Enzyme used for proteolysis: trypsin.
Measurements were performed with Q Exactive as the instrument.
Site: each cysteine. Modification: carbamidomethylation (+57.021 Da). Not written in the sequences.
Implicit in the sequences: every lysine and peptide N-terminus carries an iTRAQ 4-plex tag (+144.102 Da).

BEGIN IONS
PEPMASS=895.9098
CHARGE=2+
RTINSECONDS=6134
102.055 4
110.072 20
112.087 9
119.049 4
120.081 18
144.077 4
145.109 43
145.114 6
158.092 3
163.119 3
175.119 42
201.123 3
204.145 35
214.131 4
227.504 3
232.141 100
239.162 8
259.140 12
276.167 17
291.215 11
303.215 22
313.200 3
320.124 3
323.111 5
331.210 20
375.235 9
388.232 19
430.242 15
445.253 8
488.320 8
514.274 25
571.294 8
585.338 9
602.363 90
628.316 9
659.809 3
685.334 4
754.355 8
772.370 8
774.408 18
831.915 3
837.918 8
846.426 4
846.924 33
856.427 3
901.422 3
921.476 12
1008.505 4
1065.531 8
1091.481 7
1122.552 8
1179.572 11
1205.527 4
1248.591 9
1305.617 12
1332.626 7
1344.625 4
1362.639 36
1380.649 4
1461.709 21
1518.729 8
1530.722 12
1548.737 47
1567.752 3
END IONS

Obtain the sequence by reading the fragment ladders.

The neutral mass of the precursor (m/z 895.9098, 2+) is 1789.805 Da.

y ladder, starting at 19.018 for water plus a proton, read from the C-terminus:
y1 175.119: +156.101 = R
y2 276.167: +101.048 = T
y3 375.235: +99.068 = V
y4 488.320: +113.085 = L/I
y5 602.363: +114.043 = N
y7 774.408: +172.045 = a gap that may be D + G (this step gives no order)
y8 921.476: +147.068 = F
y9 1008.505: +87.029 = S
y10 1065.531: +57.026 = G
y11 1122.552: +57.021 = G
y12 1179.572: +57.020 = G
Remaining mass between the last y ion and MH+: 611.24 = an unread stretch

The b series goes from the N-terminus, and its starting value is a proton (1.007):
b1 232.141: +231.134 = S with the terminal +144.10
b2 331.210: +99.069 = V
b3 388.232: +57.022 = G
b4 445.253: +57.021 = G

Between the cleavages of b 445.253 and y 1179.572, by the precursor mass: 166.99 = S(+79.97)

The steps fix SVGGS[Phospho]GGGSF(172.045 Da)NLVTR, where a mass stands for residues that they leave open. L stands for leucine or isoleucine, which have the same mass.

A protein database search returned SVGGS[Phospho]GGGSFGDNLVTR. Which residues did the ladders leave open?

172.045: GD, 172.048 by calculation
Total: 1789.812 Da calculated, 1789.805 Da from the precursor.

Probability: 99%
Fragment annotation:
175.12 y1
276.17 y2
375.24 y3
488.32 y4
602.36 y5
774.41 y7
921.48 y8
1008.51 y9
1065.53 y10
1122.55 y11
1179.57 y12
232.14 b1
331.21 b2
388.23 b3
445.25 b4
158.09 y1-17
259.14 y2-17
585.34 y5-17
1248.59 y13-98
1305.62 y14-98
1362.64 y15-98
1461.71 y16-98
313.20 b2-18
514.27 b5-98
571.29 b6-98
628.32 b7-98
685.33 b8-98
772.37 b9-98
1091.48 b12-98
1205.53 b13-98
1518.73 b16-98
204.15 a1
303.22 a2
846.92 precursor-98^2
201.12 int VT
320.12 int FGD
112.09 R-17 immonium
120.08 F immonium
145.11 tag ion